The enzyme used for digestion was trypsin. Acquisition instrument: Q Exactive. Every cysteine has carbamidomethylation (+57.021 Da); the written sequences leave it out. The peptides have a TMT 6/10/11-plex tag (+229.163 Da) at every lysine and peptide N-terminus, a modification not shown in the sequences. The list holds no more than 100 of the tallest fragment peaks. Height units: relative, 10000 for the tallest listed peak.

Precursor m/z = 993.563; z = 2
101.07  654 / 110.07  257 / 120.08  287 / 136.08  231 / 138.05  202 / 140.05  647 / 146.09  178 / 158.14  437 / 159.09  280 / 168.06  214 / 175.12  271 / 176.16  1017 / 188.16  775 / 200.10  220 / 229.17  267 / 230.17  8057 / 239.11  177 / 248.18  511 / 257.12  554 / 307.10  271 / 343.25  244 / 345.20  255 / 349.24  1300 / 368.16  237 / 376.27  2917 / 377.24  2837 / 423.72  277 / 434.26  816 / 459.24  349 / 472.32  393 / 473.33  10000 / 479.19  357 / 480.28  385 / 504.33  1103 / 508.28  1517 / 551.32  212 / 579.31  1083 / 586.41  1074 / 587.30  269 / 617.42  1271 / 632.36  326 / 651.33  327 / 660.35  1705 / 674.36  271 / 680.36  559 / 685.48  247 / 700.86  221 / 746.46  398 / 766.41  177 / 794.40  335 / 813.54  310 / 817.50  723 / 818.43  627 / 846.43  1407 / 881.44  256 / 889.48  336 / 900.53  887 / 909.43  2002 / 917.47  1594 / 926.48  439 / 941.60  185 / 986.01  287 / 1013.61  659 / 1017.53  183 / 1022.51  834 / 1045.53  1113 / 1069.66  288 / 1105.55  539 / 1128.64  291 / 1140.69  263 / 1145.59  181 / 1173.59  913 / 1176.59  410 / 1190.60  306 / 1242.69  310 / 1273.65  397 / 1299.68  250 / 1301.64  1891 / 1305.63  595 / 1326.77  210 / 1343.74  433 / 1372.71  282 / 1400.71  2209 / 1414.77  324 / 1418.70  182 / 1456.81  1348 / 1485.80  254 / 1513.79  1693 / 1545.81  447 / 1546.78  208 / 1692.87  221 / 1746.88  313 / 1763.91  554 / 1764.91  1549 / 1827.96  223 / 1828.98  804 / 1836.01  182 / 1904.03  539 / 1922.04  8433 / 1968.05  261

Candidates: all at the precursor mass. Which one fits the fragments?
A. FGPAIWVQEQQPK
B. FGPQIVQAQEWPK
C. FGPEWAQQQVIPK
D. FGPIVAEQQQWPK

(C)

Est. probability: 99%
Annotation:
Imm-Q 101.07
Imm-F 120.08
Imm-W 159.09
intact tag 230.17
a(1) 349.24
y(1) 376.27
b(1) 377.24
b(2) 434.26
y(2) 473.33
y(3) 586.41
a(4) 632.36
b(4) 660.35
y(4) 685.48
y(5) 813.54
a(5) 818.43
b(5) 846.43
a(6) 889.48
b(6) 917.47
y(6) 941.60
a(7) 1017.53
b(7) 1045.53
y(7) 1069.66
y(8) 1140.69
a(8) 1145.59
b(8) 1173.59
a(9) 1273.65
b(9) 1301.64
y(9) 1326.77
a(10) 1372.71
b(10) 1400.71
a(11) 1485.80
b(11) 1513.79